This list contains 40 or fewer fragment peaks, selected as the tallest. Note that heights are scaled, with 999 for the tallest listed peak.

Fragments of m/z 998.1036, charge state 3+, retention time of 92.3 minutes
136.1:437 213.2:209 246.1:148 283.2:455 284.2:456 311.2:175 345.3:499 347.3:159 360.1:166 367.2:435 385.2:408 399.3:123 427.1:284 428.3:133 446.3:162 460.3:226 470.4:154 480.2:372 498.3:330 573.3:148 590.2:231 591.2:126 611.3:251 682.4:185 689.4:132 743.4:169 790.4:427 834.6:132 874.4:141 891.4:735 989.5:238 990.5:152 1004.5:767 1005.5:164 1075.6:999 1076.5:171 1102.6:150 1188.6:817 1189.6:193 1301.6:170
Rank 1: [Delta:H(2)C(2)]-GGDGNYGYNAATEEYGNMIDMGILDPTK (0.40) / another sequence or form (0.60)
Ions assigned:
  136.1 immonium Y
  345.3 y3
  399.3 a5
  427.1 b5
  460.3 y4
  498.3 b10++
  573.3 y5
  590.2 b6
  743.4 y7
  874.4 y8
  989.5 y9
  990.5 y9 13C
  1102.6 y10

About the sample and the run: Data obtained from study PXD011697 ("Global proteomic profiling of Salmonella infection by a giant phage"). Sample from Salmonella phage SPN3US. Sample details: material: cells; medium: M9CA medium with glucose. Peptides were produced with trypsin as the protease. Instrument used: Orbitrap Fusion Lumos. The fragment scans are low resolution (about ±0.5 m/z).